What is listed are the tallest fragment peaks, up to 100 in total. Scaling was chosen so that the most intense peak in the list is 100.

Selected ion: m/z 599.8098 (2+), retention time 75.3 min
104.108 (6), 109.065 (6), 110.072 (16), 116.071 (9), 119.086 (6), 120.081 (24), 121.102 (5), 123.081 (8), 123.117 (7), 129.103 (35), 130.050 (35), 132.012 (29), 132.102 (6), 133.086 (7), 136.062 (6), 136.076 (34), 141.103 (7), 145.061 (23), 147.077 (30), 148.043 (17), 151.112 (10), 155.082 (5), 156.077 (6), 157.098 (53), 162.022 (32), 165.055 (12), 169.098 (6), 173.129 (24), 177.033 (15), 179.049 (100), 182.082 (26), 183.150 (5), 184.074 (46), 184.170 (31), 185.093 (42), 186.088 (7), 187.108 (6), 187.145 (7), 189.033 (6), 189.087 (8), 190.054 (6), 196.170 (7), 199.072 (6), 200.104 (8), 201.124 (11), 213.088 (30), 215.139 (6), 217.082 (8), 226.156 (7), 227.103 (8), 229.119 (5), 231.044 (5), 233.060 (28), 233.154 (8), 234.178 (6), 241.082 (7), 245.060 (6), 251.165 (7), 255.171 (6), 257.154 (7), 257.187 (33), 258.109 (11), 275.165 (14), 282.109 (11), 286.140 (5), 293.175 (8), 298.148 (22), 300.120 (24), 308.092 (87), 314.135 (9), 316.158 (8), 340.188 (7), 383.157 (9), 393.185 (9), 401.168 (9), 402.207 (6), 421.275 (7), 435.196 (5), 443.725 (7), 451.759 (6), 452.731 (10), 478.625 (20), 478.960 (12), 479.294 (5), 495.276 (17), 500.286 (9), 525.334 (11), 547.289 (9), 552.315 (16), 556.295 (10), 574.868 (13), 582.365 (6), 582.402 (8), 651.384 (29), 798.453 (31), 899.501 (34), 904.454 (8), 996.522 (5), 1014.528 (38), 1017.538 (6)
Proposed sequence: SPDTFVRTIY
Confidence: high, 99%
Alternative assignments: none found
Modifications: none; Calculated mass: 1197.6030 Da; Matched intensity: 29%; Bonds covered: 9 of 9; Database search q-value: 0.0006; Protein: Electron transfer flavoprotein subunit alpha, mitochondrial (Etfa, Q99LC5); Protein positions: 140-149; Taxon: Mus musculus; Measured neutral mass: 1197.605 Da; Order not shown by the fragments: none
Ions assigned: a2 at 157.098, b2 at 185.093, y8 at 1014.528, imm. Y at 136.076, y7 at 899.501, y6 at 798.453, y5 at 651.384, y1 at 182.082, imm. F at 120.081, b3 at 300.120, y4 at 552.315, b3-H2O at 282.109, y9++ at 556.295, b8++ at 452.731, b4 at 401.168, PDT internal at 314.135, y9-H2O++ at 547.289, b4-H2O at 383.157, b8 at 904.454, b8-H2O++ at 443.725, b9 at 1017.538, b7++ at 402.207, y8-H2O at 996.522

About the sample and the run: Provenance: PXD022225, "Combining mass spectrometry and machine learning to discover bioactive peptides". Organism of origin: Mus musculus. Heat-stabilized tissue extracted with 0.5% acetic acid or 6 M urea, 10 kDa MWCO filtration, C8 StageTips, no reduction/alkylation; nano-LC C18 160 min gradient on Q Exactive/QE HF, top6 HCD DDA. No digest: the peptides were measured without adding a protease. Fragmentation used: HCD.